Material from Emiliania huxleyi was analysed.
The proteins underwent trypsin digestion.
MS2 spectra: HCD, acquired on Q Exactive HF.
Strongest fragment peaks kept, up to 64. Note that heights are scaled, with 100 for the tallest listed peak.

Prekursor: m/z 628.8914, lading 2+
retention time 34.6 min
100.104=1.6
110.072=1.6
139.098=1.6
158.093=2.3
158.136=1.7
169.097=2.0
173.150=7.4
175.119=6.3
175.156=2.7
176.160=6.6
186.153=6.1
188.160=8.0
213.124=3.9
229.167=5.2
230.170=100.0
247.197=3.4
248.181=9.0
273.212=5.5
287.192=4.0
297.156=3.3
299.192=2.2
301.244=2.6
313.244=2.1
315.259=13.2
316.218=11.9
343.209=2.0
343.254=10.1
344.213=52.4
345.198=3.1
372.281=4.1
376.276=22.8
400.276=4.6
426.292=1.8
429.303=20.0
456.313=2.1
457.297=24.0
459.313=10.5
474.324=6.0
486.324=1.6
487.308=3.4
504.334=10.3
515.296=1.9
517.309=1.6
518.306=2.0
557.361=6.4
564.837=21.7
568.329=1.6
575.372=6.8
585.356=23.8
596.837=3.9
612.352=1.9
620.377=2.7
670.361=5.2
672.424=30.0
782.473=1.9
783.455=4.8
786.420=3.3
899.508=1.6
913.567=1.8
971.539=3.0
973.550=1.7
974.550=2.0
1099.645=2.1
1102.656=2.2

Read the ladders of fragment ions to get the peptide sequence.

The precursor has m/z 628.8914 and charge 2+, which gives a neutral mass of 1255.768 Da.

y fragments, read from the C-terminus, starting with one water and one proton (19.018):
y1 376.276: +357.258 = K(+229.16)
y2 504.334: +128.058 = Q
y3 575.372: +71.038 = A
y4 672.424: +97.052 = P
y6 913.567: +241.143 = maybe L/I + Q; order not shown
Intact peptide (MH+) less the final y ion: 343.21 = N with the terminal +229.16

Starting from a proton (1.007), the b series reads from the N-terminus:
b1 344.213: +343.206 = N with the terminal +229.16
b2 457.297: +113.084 = L/I
b3 585.356: +128.059 = Q

Peptide match (+229.16)-NIQPAQK(+229.16); calc. mass 1255.765 Da. The masses do not tell L from I, so that choice is not read from the ladders.

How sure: high, 99%
Labelled peaks: int. PA (169.10), intact tag (230.17), int. QPA (297.16), a1 (316.22), b1 (344.21), y1 (376.28), a2 (429.30), b2 (457.30), y2-H2O (486.32), y2-NH3 (487.31), y2 (504.33), a3 (557.36), b3-NH3 (568.33), y3 (575.37), b3 (585.36), precursor-NH3^2+ (620.38), y4 (672.42), y5-NH3 (783.46), y6 (913.57)